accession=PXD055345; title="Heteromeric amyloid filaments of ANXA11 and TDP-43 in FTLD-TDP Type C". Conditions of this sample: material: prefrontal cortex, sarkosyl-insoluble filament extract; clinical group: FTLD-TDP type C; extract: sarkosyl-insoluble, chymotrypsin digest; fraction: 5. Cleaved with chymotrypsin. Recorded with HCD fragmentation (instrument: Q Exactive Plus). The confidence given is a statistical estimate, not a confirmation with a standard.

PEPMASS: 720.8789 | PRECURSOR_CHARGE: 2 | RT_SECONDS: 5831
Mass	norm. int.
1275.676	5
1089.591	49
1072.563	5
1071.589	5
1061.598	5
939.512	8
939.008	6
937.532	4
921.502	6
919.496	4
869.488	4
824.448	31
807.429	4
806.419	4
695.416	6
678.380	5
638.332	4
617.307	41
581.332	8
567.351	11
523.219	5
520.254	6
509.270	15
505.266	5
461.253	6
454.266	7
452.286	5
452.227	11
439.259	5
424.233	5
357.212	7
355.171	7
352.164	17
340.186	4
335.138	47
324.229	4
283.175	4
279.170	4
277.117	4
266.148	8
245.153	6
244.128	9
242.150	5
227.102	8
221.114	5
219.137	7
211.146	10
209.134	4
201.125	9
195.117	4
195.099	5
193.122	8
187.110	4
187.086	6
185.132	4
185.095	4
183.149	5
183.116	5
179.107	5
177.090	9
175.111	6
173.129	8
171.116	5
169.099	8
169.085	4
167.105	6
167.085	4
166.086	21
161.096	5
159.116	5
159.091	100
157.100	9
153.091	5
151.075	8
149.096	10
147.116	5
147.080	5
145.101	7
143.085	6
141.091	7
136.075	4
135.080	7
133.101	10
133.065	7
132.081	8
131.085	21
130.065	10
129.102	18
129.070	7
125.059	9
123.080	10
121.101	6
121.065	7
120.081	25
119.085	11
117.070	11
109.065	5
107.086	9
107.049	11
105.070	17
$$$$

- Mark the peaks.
  166.086 [y1 +F]; 352.164 [y2 +W]; 520.254 [y4 +PA]; 617.307 [y5 +P]; 244.128 [b2 +KD]; 454.266 [b4 +PL]; 567.351 [b5 +L]; 824.448 [b7 +QE]; 921.502 [b8 +P]; 461.253 [b8++]; 1089.591 [b10 +PA]; 1275.676 [b11 +W]; 638.332 [b11++]; 227.102 [b2-NH3]; 678.380 [b6-NH3]; 807.429 [b7-NH3]; 1071.589 [b10-H2O]; 1072.563 [b10-NH3]; 1061.598 [a10]; 266.148 [int(PPA)]; 324.229 [int(PLL)]; 452.227 [int(PPAW)]; 452.286 [int(PLLQ)]; 581.332 [int(PLLQE)]; 120.081 [F immonium]; 159.091 [W immonium]

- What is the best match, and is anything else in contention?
  1) KDPLLQEPPAWF (firm)

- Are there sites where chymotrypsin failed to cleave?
  The chain stayed uncut after L4, L5 and W11, which makes 3.

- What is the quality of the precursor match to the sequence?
  A theoretical m/z of 720.8797 puts the error at -1.1 ppm.

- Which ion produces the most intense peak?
  mz=159.091; ion=W immonium; description=the immonium ion of tryptophan

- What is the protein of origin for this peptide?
  Sigma intracellular receptor 2 (TMEM97, Q5BJF2), residues 55 to 66.